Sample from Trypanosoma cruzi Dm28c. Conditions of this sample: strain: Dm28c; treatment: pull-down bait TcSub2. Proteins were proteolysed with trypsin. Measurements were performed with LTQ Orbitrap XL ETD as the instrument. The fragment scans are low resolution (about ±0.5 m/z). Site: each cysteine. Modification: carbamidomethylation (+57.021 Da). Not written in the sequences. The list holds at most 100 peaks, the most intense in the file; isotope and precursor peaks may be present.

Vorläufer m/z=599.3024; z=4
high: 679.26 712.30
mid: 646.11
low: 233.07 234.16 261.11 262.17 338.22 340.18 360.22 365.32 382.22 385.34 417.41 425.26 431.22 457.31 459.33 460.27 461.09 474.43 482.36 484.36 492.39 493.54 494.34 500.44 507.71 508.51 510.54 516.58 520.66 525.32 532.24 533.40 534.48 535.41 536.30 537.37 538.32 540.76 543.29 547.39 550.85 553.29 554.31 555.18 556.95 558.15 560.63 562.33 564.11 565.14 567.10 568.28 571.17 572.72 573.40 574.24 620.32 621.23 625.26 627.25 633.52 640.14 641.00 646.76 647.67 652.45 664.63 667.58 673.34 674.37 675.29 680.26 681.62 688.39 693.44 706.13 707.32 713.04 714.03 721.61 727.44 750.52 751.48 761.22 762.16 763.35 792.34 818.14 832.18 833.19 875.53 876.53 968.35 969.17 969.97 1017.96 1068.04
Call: LFVVGESYGGHYAPATAHYINK - very strong, 99%
Modified residues: none
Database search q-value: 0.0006
From protein: Carboxypeptidase (TCDM_09013, V5B6G6)
Observed mass: 2393.180 Da
Labelled peaks: a2 at 233.07 | y2 or b2 at 261.11 | b3 at 360.22 | a4 at 431.22 | y9²⁺ at 507.71 | y18³⁺ at 646.11 | b12-H2O²⁺ or b12-NH3²⁺ at 646.76 | y19³⁺ at 679.26 | y12²⁺ at 693.44 | y20³⁺ or b20³⁺ at 712.30 | y13-H2O²⁺ at 713.04 | y14²⁺ at 750.52 | y21³⁺ at 761.22 | y16²⁺ at 875.53 | y18²⁺ at 968.35